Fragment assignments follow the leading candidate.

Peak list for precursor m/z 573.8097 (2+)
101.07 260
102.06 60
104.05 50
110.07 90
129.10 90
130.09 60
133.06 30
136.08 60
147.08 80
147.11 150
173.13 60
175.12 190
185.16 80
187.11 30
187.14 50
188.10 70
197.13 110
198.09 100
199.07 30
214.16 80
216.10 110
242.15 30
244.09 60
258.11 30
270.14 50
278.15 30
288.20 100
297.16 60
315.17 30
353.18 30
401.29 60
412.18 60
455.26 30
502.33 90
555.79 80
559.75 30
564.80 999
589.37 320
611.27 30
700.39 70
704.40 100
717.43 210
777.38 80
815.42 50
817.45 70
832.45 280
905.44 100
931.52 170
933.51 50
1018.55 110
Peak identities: 175.12 [y1 +R], 288.20 [y2 +L], 401.29 [y3 +L], 502.33 [y4 +T], 589.37 [y5 +S], 717.43 [y6 +Q], 832.45 [y7 +D], 931.52 [y8 +V], 1018.55 [y9 +S], 216.10 [b2 +QS], 315.17 [b3 +V], 700.39 [y6-NH3], 815.42 [y7-NH3], 198.09 [b2-H2O], 199.07 [b2-NH3], 297.16 [b3-H2O], 412.18 [b4-H2O], 101.07 [a1], 188.10 [a2], 564.80 [parent-H2O++], 187.11 [internal SV], 244.09 [internal DQ]
Leading candidate: QSVDQSTLLR, probability 99%
PTMs: none
Chemical formula: C47H83N15O18
Calculated mass: 1145.6041 Da
Precursor mass error: +0.7 ppm
Intensity explained: 66%
Source protein: Delayed-rectifier potassium channel regulatory subunit KCNS3 (Kcns3, Q8BQZ8)
Protein positions: 26-35

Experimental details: The sample comes from Mus musculus. The protein sample was treated with trypsin for digestion. Spectra were acquired on Q Exactive.